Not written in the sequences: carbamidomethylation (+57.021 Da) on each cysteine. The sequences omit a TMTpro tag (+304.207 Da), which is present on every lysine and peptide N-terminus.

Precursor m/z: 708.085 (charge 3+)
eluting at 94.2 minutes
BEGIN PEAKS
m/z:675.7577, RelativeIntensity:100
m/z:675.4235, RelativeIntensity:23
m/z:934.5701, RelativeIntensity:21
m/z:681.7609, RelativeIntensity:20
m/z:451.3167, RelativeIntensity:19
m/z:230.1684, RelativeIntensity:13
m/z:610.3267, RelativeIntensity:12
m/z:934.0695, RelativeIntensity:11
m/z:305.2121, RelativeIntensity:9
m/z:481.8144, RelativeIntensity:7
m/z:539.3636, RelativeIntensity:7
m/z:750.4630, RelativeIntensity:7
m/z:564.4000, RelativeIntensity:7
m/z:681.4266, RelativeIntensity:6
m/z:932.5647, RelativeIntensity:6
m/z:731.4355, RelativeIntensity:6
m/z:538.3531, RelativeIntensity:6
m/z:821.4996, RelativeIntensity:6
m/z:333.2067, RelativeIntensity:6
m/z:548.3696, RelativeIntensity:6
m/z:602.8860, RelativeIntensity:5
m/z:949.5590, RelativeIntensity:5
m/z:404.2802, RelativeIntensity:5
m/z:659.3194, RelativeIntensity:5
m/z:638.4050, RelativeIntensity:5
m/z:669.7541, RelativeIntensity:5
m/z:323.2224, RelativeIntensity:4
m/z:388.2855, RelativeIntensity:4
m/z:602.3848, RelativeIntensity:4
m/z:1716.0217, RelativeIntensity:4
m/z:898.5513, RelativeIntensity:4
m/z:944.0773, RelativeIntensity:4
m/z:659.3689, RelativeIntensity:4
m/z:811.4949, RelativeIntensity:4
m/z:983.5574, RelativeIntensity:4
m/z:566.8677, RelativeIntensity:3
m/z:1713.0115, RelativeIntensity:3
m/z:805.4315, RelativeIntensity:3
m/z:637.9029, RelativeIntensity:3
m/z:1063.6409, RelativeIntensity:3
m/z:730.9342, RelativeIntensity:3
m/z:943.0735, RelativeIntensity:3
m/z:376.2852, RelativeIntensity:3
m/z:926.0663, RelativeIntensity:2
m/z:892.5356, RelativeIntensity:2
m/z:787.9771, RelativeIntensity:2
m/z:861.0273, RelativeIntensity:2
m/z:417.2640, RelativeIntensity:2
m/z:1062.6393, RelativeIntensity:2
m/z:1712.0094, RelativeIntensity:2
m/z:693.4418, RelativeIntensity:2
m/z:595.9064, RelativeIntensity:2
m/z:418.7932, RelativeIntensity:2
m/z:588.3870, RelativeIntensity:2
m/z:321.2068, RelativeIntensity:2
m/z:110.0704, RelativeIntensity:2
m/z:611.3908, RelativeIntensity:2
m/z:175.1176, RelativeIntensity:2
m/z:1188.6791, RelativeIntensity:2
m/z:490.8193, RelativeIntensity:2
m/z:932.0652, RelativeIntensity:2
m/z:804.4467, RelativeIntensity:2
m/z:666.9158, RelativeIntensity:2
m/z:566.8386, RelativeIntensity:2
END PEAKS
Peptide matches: {"VKGS(ph)LGAAGELK": "firm, 98%"}
Modifications: phosphorylation on S4; Intensity explained: 30%; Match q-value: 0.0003; Residues whose order the peaks leave open: G3-S4
Fragment assignments: 451.3167 (y1) | 564.4000 (y2) | 693.4418 (y3) | 750.4630 (y4) | 821.4996 (y5) | 892.5356 (y6) | 949.5590 (y7) | 1062.6393 (y8) | 404.2802 (b1) | 418.7932 (b2^2) | 1188.6791 (y10-H3PO4) | 481.8144 (b4-H3PO4^2) | 538.3531 (b5-H3PO4^2) | 566.8677 (b6-H3PO4^2) | 602.3848 (b7-H3PO4^2) | 637.9029 (b8-H3PO4^2) | 730.9342 (b10-H3PO4^2) | 376.2852 (a1) | 675.4235 (prec-H3PO4^3) | 305.2121 (cleaved tag) | 602.8860 (b7-H3PO4^2 iso1) | 638.4050 (b8-H3PO4^2 iso1)

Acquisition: Sample details: fraction: 6. Digestion enzyme: trypsin. Fragmented using HCD.